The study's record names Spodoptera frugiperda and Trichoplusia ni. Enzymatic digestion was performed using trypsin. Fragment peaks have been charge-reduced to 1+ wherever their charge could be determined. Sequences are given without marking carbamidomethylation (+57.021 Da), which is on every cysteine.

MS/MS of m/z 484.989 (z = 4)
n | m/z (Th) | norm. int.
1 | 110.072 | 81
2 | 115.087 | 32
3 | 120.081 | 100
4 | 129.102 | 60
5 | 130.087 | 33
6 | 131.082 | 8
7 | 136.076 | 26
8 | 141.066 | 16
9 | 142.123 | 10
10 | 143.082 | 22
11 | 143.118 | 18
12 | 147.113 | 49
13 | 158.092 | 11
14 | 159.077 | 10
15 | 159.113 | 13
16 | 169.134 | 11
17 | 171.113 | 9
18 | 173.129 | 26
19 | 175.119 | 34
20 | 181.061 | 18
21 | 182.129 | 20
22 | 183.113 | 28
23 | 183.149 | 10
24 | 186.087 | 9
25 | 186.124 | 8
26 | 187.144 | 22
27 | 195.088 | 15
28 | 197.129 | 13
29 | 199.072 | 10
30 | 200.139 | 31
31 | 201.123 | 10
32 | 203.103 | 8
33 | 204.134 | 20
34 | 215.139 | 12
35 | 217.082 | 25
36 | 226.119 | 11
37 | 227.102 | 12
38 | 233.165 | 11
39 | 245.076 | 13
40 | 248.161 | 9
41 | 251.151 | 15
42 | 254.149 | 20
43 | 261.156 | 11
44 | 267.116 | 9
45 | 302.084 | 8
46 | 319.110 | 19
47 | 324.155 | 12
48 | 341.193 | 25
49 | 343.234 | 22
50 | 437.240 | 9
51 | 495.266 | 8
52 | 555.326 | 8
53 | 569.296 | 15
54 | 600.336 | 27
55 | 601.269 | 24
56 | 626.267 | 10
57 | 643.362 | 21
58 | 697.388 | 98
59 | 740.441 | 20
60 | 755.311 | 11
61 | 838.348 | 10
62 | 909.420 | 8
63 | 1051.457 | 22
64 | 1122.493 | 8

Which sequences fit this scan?
DEAHTHFVNAM(ox)LTLHGK
Chance of being right: 0.99

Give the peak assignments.
* 110.07 = Imm-H
* 120.08 = Imm-F
* 129.10 = y1-H2O
* 130.09 = y1-NH3
* 147.11 = y1
* 186.12 = y2-H2O
* 204.13 = y2
* 217.08 = a2
* 245.08 = b2
* 341.19 = y3
* 555.33 = y5
* 626.27 = b11-H2O^2+
* 838.35 = b7
* 1051.46 = b9
* 1122.49 = b10

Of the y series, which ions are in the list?
y1, y2, y3 and y5.

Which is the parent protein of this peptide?
Cullin-2 (LOC118280437, A0A9R0DJH9, Spodoptera frugiperda), residues 359 to 375 (other genes whose proteins hold it: 1).

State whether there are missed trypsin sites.
No, none.

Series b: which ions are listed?
b2, b7, b9 and b10.